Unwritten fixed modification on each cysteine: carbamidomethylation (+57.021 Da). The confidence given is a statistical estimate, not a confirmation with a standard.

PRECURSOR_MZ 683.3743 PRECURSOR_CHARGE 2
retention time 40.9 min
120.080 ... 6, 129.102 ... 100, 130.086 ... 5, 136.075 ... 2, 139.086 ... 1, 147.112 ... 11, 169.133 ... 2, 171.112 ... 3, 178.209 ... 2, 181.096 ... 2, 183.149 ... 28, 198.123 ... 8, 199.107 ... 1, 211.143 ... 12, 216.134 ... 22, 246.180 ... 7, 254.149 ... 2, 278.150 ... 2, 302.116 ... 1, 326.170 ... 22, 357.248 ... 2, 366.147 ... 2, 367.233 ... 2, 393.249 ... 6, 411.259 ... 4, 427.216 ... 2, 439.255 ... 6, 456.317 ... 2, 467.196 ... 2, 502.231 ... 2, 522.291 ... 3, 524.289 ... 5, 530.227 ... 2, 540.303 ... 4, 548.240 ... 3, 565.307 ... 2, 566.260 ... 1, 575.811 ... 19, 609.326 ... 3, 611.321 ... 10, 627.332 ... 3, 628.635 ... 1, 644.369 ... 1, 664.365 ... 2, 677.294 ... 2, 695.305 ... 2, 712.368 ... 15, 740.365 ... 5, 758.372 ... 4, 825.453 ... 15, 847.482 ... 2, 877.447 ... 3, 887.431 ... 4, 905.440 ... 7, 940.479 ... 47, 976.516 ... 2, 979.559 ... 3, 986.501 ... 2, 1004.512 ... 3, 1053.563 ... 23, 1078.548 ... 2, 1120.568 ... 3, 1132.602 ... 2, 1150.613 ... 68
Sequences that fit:
#1 SKPLDLTSMFVK	very strong
Formula: C62H104N14O18S; Calculated mass: 1364.7374 Da; Mass error: -2.4 ppm; Share of listed intensity explained: 83%; Cleavages seen: 10 of 11; Protein: Acriflavin resistance protein (Fjoh_2940, A5FFQ9); Species: Flavobacterium johnsoniae; Observed mass: 1364.734 Da; Order not fixed by the main ion series: S1-K2
Ion assignments: 120.080 [Imm-F], 129.102 [y1-H2O], 130.086 [y1-NH3], 147.112 [y1], 183.149 [int. PL-CO], 198.123 [b2-H2O], 199.107 [b2-NH3], 211.143 [int. PL], 216.134 [b2], 246.180 [y2], 326.170 [int. PLD], 366.147 [int. SMF], 393.249 [y3], 439.255 [int. PLDL], 467.196 [int. TSMF], 524.289 [y4], 540.303 [int. PLDLT], 575.811 [y10²⁺], 611.321 [y5], 627.332 [int. PLDLTS], 712.368 [y6], 825.453 [y7], 940.479 [y8], 1053.563 [y9], 1120.568 [b10], 1132.602 [y10-H2O], 1150.613 [y10]

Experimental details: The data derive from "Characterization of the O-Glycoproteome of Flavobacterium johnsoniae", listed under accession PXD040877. The biological source of the sample is Flavobacterium johnsoniae UW101. The digest was prepared with trypsin. The mass spectrometer used for acquisition was Orbitrap Fusion Lumos.